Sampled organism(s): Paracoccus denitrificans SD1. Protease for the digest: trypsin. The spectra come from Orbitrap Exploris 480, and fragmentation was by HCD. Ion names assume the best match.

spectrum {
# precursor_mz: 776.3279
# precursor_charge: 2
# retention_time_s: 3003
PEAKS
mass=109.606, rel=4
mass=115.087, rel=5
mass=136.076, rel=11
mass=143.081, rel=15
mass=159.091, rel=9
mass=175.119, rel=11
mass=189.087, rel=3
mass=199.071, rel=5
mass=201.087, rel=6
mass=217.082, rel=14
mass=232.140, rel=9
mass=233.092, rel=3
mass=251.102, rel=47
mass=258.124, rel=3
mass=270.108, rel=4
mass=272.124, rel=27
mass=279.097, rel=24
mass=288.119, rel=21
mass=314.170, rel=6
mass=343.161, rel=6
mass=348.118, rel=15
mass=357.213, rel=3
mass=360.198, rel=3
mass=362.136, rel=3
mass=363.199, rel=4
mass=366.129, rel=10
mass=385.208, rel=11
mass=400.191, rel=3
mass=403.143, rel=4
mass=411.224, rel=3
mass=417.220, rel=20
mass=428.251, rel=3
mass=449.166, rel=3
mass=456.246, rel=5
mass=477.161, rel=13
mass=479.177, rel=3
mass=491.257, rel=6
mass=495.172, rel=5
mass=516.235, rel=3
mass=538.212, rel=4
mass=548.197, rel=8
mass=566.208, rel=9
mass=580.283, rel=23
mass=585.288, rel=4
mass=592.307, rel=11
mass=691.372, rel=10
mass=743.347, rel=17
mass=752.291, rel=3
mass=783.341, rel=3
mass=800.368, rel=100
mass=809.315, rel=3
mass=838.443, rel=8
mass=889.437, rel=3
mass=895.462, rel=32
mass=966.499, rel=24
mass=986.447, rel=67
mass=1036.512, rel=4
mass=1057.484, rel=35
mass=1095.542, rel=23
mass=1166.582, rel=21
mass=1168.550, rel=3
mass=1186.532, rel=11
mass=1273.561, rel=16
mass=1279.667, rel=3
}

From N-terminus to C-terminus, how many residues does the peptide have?
Length: 13 residues.

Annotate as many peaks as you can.
136.076 -> Y immonium | 159.091 -> W immonium | 175.119 -> y1 | 189.087 -> internal SE-CO | 199.071 -> internal SE-H2O | 201.087 -> internal EA | 217.082 -> internal SE | 232.140 -> y2 | 251.102 -> a2 | 258.124 -> internal AW | 270.108 -> internal SEA-H2O | 279.097 -> b2 | 288.119 -> internal SEA | 348.118 -> b3-H2O | 360.198 -> y3 | 366.129 -> b3 | 400.191 -> y4-NH3 | 417.220 -> y4 | 477.161 -> b4-H2O | 495.172 -> b4 | 538.212 -> a5 | 548.197 -> b5-H2O | 566.208 -> b5 | 580.283 -> y5 | 743.347 -> y6 | 752.291 -> b6 | 783.341 -> y7-NH3 | 800.368 -> y7 | 809.315 -> b7 | 986.447 -> y8 | 1057.484 -> y9 | 1186.532 -> y10 | 1273.561 -> y11

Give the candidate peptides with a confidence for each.
DYSEAWGYYGQGR
Est. probability: 0.99
Apparently also in the isolation window: AAELAEAGFVTGASTR (2+, m/z 775.89): 143.081 -> b2 | 272.124 -> b3 | 363.199 -> y3 | 385.208 -> b4 | 456.246 -> b5 | 491.257 -> y5 | 585.288 -> b6 | 592.307 -> y6 | 691.372 -> y7 | 838.443 -> y8 | 895.462 -> y9 | 966.499 -> y10 | 1095.542 -> y11 | 1166.582 -> y12 | 1279.667 -> y13